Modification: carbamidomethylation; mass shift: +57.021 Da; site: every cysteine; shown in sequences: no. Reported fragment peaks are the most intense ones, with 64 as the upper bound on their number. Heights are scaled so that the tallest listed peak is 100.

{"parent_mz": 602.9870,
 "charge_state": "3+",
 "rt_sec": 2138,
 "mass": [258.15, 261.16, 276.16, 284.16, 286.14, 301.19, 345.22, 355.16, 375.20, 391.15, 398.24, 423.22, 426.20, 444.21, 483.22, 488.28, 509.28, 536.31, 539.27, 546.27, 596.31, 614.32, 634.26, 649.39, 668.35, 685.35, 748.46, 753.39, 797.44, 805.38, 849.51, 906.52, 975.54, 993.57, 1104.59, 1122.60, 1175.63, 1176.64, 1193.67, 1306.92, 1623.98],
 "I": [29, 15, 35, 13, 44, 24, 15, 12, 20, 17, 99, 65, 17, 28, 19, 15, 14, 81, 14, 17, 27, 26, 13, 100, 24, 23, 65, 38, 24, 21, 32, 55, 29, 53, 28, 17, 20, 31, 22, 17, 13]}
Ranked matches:
1) AGSLDGLAESGTVLLFEK, probability 99%
Modifications: none
Theoretical neutral mass: 1805.9411 Da
Mass error: -1.1 ppm
Bond coverage: 11 of 17
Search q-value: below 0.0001
Order taken from the database: A1-D5, G6-L7, E17-K18
Identified fragments: 258.15 -> y2-18 | 261.16 -> internal LF | 276.16 -> y2 | 286.14 -> internal LDG | 423.22 -> y3 | 426.20 -> b5-18 | 444.21 -> b5 | 483.22 -> b6-18 | 488.28 -> y9-18^2+ | 536.31 -> y4 | 596.31 -> b7-18 | 614.32 -> b7 | 649.39 -> y5 | 685.35 -> b8 | 748.46 -> y6 | 849.51 -> y7 | 906.52 -> y8 | 975.54 -> y9-18 | 993.57 -> y9 | 1104.59 -> y10-18 | 1122.60 -> y10 | 1175.63 -> y11-18

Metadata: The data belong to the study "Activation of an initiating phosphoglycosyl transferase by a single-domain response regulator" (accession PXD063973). Origin (species): Myxococcus xanthus DK 1622. Sample conditions: strain: DK1622 background; material: cells. Enzyme used for proteolysis: trypsin. Fragmentation by HCD; spectra measured on Orbitrap Exploris 480.